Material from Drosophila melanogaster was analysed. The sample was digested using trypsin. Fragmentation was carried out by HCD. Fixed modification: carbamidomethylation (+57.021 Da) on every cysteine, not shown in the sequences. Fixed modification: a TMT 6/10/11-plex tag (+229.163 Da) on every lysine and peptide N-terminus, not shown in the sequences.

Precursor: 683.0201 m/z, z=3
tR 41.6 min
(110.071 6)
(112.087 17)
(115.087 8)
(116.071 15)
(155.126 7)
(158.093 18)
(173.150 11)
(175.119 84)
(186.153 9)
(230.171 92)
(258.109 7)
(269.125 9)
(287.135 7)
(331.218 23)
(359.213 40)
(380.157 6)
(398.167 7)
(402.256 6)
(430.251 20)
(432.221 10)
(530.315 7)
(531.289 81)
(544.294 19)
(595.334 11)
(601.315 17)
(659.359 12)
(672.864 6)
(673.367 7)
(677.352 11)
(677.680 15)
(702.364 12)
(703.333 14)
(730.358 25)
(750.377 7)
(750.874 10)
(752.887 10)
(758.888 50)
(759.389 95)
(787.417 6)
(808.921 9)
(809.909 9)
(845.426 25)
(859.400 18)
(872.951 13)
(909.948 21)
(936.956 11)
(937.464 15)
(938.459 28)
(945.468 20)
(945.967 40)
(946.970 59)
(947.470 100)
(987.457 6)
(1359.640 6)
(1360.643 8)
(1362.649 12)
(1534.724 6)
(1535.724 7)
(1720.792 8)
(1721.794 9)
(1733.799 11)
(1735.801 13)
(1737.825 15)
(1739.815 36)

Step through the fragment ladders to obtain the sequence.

Precursor m/z 683.0201, charge 3+, neutral mass 2046.038 Da.

Here is the y series, read from the C-terminus and starting from water plus a proton (19.018):
y1 175.119: +156.101 = R
y3 432.221: +257.102 = possibly A + W, or C(+57.02) + P, or E + Q
y4 531.289: +99.068 = V
y6 703.333: +172.044 = possibly D + G
Remaining mass between the last y ion and MH+: 1343.71 = a gap, left open

b ladder from the N-terminus, baseline proton = 1.007:
b1 359.213: +358.206 = E with the terminal +229.16
b2 430.251: +71.038 = A
b3 544.294: +114.043 = N
b4 601.315: +57.021 = G
b5 730.358: +129.043 = E
b6 859.400: +129.042 = E
b7 987.457: +128.057 = Q

The complement of y 703.333 lies 357.26 from b 987.457: K(+229.16)

Together the steps give EANGEEQK<172.044>V<257.102>R, with each open stretch written as its mass.

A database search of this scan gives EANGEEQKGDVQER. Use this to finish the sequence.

172.044 = GD (calculated 172.048)
257.102 = QE (calculated 257.101)
Peptide mass: 2046.038 Da (calculated).

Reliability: 99%
Fragment ions:
112.087: Imm-R-NH3
158.093: y1-NH3
175.119: y1
230.171: intact tag
287.135: y2-NH3
331.218: a1
359.213: b1
402.256: a2
430.251: b2
432.221: y3
530.315: int(KGD)
531.289: y4
544.294: b3
601.315: b4
659.359: y9^2
672.864: b8^2
673.367: b8^2 13C
677.352: parent-NH3^3
702.364: a5
703.333: y6
730.358: b5
750.377: b10-NH3^2
750.874: b10-NH3^2 13C
758.888: b10^2
859.400: b6
987.457: b7